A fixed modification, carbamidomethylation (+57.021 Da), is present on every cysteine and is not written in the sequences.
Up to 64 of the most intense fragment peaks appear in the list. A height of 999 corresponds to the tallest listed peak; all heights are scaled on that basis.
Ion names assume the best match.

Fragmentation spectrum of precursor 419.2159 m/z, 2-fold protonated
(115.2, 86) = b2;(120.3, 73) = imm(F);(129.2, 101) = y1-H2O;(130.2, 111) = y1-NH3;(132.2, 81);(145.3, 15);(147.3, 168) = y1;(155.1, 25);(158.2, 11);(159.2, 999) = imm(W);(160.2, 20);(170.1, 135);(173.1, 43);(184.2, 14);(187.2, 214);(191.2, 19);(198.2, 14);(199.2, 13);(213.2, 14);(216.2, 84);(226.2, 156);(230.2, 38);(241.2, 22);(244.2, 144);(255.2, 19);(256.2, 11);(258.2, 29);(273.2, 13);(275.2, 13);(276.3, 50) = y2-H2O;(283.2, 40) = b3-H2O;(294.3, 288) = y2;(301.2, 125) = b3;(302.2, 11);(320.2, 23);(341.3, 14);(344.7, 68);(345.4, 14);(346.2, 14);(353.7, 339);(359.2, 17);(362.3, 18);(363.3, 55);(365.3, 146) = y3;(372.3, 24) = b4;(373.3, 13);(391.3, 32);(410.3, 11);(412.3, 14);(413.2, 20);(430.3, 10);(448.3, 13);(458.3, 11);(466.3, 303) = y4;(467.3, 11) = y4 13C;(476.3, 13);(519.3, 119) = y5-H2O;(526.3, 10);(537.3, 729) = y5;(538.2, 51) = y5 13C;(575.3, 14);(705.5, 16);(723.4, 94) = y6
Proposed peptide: GGWATAFK [0.99]
PTMs: none
Molecular formula: C40H56N10O10
Theoretical neutral mass: 836.4181 Da
Precursor error: -1.0 ppm
Share of listed intensity explained: 65%
Backbone bonds with an ion: 6 of 7
Order taken from the database: none

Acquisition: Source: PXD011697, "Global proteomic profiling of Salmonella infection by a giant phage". The sample: organism: Salmonella enterica serovar Typhimurium; material: cells; medium: M9CA medium with glucose. Proteins were digested with trypsin. Mass spectrometer used: Orbitrap Fusion Lumos. Fragments were measured at unit resolution, so match them within 0.5 m/z.